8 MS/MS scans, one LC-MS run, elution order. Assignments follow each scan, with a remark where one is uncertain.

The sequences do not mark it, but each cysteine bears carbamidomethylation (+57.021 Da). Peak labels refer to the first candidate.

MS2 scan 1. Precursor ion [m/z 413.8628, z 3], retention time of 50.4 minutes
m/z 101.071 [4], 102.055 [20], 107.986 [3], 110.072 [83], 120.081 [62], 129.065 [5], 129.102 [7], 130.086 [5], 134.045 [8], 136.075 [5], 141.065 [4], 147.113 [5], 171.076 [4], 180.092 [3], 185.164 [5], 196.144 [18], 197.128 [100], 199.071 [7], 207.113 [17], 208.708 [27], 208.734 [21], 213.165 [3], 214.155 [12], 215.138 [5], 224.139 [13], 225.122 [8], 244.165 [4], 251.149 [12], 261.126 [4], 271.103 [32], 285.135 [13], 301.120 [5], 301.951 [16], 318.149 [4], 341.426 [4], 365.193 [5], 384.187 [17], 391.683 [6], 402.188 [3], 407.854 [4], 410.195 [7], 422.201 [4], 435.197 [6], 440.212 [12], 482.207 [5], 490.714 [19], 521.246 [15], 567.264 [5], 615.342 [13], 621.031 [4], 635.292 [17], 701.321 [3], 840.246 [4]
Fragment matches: {"134.045": "y(1) +D", "271.103": "y(2) +H", "384.187": "y(3) +L", "521.246": "y(4) +H", "261.126": "y(4)^2", "635.292": "y(5) +N", "318.149": "y(5)^2", "391.683": "y(6)^2 +F", "435.197": "y(7)^2 +S", "490.714": "y(8)-H2O^2", "224.139": "b(2)-H2O", "225.122": "b(2)-NH3", "440.212": "b(4)-H2O", "701.321": "b(6)-H2O", "101.071": "a(1)", "214.155": "a(2)", "251.149": "internal-HL", "365.193": "internal-NHL", "102.055": "imm. E", "110.072": "imm. H", "120.081": "imm. F"}
Potential peptides: {"QLESFNHLHD": "almost certain, 99%"}
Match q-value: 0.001
Peptide ends: one end was not made by the enzyme

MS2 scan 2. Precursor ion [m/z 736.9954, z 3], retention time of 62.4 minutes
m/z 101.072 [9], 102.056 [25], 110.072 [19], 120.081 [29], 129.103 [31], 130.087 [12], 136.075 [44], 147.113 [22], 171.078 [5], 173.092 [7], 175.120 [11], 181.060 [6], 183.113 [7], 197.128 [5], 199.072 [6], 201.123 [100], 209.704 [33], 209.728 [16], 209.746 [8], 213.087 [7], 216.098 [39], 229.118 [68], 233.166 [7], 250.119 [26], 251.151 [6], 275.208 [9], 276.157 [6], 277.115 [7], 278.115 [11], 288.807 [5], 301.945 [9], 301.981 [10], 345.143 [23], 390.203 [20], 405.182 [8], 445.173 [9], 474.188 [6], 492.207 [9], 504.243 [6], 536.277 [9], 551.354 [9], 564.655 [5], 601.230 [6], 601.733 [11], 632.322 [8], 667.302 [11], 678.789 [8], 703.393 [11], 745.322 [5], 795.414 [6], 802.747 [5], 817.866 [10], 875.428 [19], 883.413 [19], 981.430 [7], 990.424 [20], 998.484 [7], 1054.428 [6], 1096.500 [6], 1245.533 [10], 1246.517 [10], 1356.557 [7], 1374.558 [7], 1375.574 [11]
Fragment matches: {"147.113": "y(1) +K", "275.208": "y(2) +K", "551.354": "y(4) +YL", "1245.533": "y(10)", "1374.558": "y(11) +E", "817.866": "y(13)^2 +FI", "229.118": "b(2) +VE", "129.103": "y(1)-H2O", "130.087": "y(1)-NH3", "981.430": "y(8)-NH3", "1356.557": "y(11)-H2O", "678.789": "y(11)-H2O^2", "201.123": "a(2)", "345.143": "internal-ESQ", "390.203": "internal-EFI", "492.207": "internal-SQEF", "101.072": "imm. Q", "102.056": "imm. E", "120.081": "imm. F", "136.075": "imm. Y"}
Potential peptides: {"VESQEFIESCDCGDYLKK picked at isotope +2": "more likely than not, 80%", "VESQ[Deamidated]EFIESCDCGDYLKK picked at isotope +1": "less likely, 5%"}
The extra dalton could be deamidation or an isotope peak.
Species: Arabidopsis thaliana

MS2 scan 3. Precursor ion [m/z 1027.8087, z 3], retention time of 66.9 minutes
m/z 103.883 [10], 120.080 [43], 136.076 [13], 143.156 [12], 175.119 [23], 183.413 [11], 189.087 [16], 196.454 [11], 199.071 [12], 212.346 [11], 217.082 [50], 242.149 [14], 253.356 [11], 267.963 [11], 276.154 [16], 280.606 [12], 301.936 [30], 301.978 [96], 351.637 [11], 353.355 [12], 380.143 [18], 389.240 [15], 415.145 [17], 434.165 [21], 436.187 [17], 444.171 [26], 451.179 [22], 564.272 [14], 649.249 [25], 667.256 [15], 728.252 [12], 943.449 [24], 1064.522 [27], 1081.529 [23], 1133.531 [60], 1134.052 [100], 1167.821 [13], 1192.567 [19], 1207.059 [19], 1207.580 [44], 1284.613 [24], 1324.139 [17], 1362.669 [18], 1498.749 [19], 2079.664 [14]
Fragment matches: {"175.119": "y(1) +R", "943.449": "y(8)", "1133.531": "y(19)^2", "1207.059": "y(20)^2 +F", "1324.139": "y(22)^2 +YA", "217.082": "b(2) +SE", "667.256": "b(6)", "199.071": "b(2)-H2O", "415.145": "b(4)-H2O", "649.249": "b(6)-H2O", "189.087": "a(2)", "380.143": "internal-SEY", "451.179": "internal-SEYA", "120.080": "imm. F", "136.076": "imm. Y"}
Potential peptides: {"SESEYAFPISDEQTTHWKPQQQASER picked at isotope +2": "about even, 60%", "none of these": "about even, 40%"}

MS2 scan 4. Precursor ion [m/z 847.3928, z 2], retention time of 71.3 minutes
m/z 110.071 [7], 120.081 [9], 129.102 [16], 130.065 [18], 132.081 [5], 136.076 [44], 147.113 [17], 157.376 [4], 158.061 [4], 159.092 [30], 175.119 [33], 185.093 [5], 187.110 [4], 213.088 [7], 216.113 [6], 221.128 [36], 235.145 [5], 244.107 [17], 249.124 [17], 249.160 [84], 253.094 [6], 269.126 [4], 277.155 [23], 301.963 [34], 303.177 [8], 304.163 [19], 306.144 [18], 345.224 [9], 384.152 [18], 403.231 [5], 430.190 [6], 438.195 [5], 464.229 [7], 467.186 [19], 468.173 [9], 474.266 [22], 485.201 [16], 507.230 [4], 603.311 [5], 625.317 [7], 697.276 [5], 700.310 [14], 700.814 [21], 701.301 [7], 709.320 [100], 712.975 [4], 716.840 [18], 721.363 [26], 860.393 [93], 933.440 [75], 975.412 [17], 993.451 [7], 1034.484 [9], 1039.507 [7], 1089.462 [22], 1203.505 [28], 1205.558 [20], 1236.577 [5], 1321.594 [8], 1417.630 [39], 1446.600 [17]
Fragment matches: {"175.119": "y(1) +R", "345.224": "y(3) +GL", "474.266": "y(4) +E", "721.363": "y(6) +GW[Trp->Kynurenin]", "933.440": "y(8) +PD", "1034.484": "y(9) +T", "1205.558": "y(11) +GN", "1417.630": "y(13) +PD", "709.320": "y(13)^2", "277.155": "b(2) +YI", "700.310": "y(13)-H2O^2", "1203.505": "b(11)-NH3", "249.160": "a(2)", "185.093": "internal-PD-CO", "213.088": "internal-PD", "384.152": "internal-PDGN", "485.201": "internal-PDGNT", "136.076": "imm. Y", "159.092": "imm. W", "700.814": "y(13)-H2O^2 iso1"}
Potential peptides: {"YIPDGNTPDGW[Trp->Kynurenin]EGLR": "highly likely, 90%"}
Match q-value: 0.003

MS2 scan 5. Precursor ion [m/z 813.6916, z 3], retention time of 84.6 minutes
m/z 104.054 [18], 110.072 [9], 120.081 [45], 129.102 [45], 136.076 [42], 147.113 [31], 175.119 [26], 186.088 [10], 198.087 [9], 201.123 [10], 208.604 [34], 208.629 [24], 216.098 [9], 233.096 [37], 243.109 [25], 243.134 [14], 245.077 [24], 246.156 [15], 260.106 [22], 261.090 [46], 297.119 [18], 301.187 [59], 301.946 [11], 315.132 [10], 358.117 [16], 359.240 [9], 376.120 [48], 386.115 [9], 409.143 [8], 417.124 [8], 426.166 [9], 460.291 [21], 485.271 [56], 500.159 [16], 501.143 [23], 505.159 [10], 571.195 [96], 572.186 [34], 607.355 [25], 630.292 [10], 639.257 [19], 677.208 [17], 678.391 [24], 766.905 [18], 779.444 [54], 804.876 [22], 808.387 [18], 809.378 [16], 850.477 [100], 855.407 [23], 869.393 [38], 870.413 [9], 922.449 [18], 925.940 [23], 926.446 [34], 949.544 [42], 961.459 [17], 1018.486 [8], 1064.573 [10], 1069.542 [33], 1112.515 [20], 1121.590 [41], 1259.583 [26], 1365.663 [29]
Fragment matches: {"147.113": "y(1) +K", "301.187": "y(3) +PG", "485.271": "y(5) +PS", "808.387": "y(8) +GHE", "922.449": "y(9) +N", "1112.515": "y(10) +W[Trp->Kynurenin]", "1259.583": "y(11) +F", "630.292": "y(11)^2", "804.876": "y(14)^2 +SYV", "869.393": "y(15)^2 +E", "925.940": "y(16)^2 +I", "961.459": "y(17)^2 +A", "1018.486": "y(18)^2 +N", "129.102": "y(1)-H2O", "386.115": "b(4)-H2O", "500.159": "b(5)-H2O", "501.143": "b(5)-NH3", "571.195": "b(6)-H2O", "572.186": "b(6)-NH3", "216.098": "a(3)", "110.072": "imm. H", "120.081": "imm. F", "136.076": "imm. Y", "926.446": "y(16)^2 iso1"}
Potential peptides: {"EGGCNAIESYVFW[Trp->Kynurenin]NGHEPSPGK": "highly likely, 90%"}
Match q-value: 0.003

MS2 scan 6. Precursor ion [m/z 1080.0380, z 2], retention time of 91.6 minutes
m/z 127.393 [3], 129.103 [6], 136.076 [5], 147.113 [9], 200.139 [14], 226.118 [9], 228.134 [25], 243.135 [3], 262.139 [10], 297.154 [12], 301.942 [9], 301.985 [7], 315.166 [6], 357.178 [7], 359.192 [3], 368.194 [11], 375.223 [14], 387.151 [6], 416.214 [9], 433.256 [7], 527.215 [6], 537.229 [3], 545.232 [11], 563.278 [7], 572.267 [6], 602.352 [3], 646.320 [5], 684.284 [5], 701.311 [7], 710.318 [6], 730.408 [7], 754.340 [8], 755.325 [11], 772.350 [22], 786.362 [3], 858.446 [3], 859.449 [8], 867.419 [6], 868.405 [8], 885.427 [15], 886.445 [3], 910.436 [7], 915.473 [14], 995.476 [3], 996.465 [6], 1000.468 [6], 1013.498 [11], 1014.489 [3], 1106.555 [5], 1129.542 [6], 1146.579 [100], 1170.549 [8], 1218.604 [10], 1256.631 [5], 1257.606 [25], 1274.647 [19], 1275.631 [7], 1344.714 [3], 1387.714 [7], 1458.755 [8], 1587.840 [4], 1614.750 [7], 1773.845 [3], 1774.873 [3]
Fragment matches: {"147.113": "y(1) +K", "262.139": "y(2) +D", "375.223": "y(3) +L", "602.352": "y(5) +NI", "730.408": "y(6) +Q", "859.449": "y(7) +E", "1146.579": "y(9) +PW[Trp->Kynurenin]", "1274.647": "y(10) +Q", "1387.714": "y(11) +L", "1458.755": "y(12) +A", "1773.845": "y(15) +GEE", "228.134": "b(2) +NL", "315.166": "b(3) +S", "572.267": "b(6) +AGE", "701.311": "b(7) +E", "772.350": "b(8) +A", "885.427": "b(9) +L", "1013.498": "b(10) +Q", "129.103": "y(1)-H2O", "1129.542": "y(9)-NH3", "1256.631": "y(10)-H2O", "1257.606": "y(10)-NH3", "1014.489": "y(18)-NH3^2", "297.154": "b(3)-H2O", "368.194": "b(4)-H2O", "684.284": "b(7)-NH3", "754.340": "b(8)-H2O", "755.325": "b(8)-NH3", "867.419": "b(9)-H2O", "868.405": "b(9)-NH3", "995.476": "b(10)-H2O", "996.465": "b(10)-NH3", "200.139": "a(2)", "226.118": "internal-QP", "387.151": "internal-AGEE", "545.232": "internal-QPW[Trp->Kynurenin]E"}
Potential peptides: {"NLSAGEEALQPW[Trp->Kynurenin]EQNILDK": "highly likely, 90%"}
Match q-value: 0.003

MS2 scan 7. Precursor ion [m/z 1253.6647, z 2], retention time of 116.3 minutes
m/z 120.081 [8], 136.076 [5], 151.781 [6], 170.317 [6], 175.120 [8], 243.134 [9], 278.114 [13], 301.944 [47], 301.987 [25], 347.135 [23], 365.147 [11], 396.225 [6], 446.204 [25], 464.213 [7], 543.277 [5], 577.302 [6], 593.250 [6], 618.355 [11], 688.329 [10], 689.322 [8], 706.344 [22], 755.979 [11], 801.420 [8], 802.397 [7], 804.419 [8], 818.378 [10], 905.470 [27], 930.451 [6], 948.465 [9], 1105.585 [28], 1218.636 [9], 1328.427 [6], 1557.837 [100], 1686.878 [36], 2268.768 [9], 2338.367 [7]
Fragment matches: {"175.120": "y(1) +R", "618.355": "y(6)", "804.419": "y(8) +AD", "905.470": "y(9) +T", "1105.585": "y(11) +TV", "1557.837": "y(15)", "1686.878": "y(16) +E", "278.114": "b(2) +YN", "365.147": "b(3) +S", "464.213": "b(4) +V", "577.302": "b(5) +I", "706.344": "b(6) +E", "948.465": "b(8) +IE", "347.135": "b(3)-H2O", "446.204": "b(4)-H2O", "688.329": "b(6)-H2O", "689.322": "b(6)-NH3", "801.420": "b(7)-H2O", "802.397": "b(7)-NH3", "930.451": "b(8)-H2O", "243.134": "internal-IE", "136.076": "imm. Y"}
Potential peptides: {"YNSVIEIEPELLTVTADSGVSLR picked at isotope +1": "almost certain, 99%"}
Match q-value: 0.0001

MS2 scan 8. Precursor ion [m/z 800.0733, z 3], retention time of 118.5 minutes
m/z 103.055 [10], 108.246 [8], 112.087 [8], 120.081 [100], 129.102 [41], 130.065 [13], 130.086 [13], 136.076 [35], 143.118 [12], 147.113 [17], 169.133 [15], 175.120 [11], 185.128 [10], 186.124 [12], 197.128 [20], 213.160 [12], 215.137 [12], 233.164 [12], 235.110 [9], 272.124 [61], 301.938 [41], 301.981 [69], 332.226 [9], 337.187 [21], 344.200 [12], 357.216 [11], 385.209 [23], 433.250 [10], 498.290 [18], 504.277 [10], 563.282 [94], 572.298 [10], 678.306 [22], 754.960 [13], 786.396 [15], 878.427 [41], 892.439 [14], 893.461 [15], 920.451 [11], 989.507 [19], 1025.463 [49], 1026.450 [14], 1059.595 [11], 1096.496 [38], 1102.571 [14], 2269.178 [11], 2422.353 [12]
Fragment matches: {"147.113": "y(1) +K", "337.187": "y(2) +W[Trp->Kynurenin]", "563.282": "y(4) +PE", "678.306": "y(5) +D", "878.427": "y(7) +SI", "1025.463": "y(8) +M[Oxidation]", "1096.496": "y(9) +A", "197.128": "b(2) +VP", "344.200": "b(3) +F", "129.102": "y(1)-H2O", "130.086": "y(1)-NH3", "169.133": "a(2)", "357.216": "internal-LDK", "120.081": "imm. F"}
Potential peptides: {"VPFLDKEFLNVAM[Oxidation]SIDPEW[Trp->Kynurenin]K": "about even, 55%", "VPFLDKEFINVAM[Oxidation]SIDPEW[Trp->Kynurenin]K": "less likely, 35%"}
Mass alone cannot separate the I and L versions.

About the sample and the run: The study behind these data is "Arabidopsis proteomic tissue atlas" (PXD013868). Taxonomy: Arabidopsis thaliana. Recorded for this sample: strain: Columbia-0; genotype: wild type. Peptides were generated by digestion with trypsin. Tandem mass spectra were obtained on Q Exactive HF by means of HCD fragmentation.